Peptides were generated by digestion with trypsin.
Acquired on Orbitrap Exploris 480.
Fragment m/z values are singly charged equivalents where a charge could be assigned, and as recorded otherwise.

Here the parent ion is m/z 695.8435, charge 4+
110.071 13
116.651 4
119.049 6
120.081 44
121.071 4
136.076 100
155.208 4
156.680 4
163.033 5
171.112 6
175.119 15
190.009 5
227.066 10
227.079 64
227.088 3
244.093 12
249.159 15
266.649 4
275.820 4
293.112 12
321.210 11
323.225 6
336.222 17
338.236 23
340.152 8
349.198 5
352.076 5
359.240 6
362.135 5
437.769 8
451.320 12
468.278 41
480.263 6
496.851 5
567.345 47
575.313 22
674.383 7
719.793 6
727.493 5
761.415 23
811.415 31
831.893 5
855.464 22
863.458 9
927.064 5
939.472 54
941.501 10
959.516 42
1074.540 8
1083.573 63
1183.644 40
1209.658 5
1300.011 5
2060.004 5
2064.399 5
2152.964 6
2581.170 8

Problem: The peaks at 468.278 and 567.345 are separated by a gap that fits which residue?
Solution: The gap is 99.067, which matches valine (V), residue mass 99.068.

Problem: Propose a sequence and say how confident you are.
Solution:
* [TMTpro]-YVEDQYEAYLQDPTSVSEALR - 99%

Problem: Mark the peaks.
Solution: 175.119 y_1 +R, 359.240 y_3 +AL, 575.313 y_5 +SE, 674.383 y_6 +V, 761.415 y_7 +S, 959.516 y_9 +PT, 480.263 y_9(2+), 1074.540 y_10 +D, 468.278 b_1 +[TMTpro]-Y, 567.345 b_2 +V, 811.415 b_4 +ED, 939.472 b_5 +Q, 941.501 y_9-18, 244.093 int DQ, 293.112 int YE, 136.076 immonium Y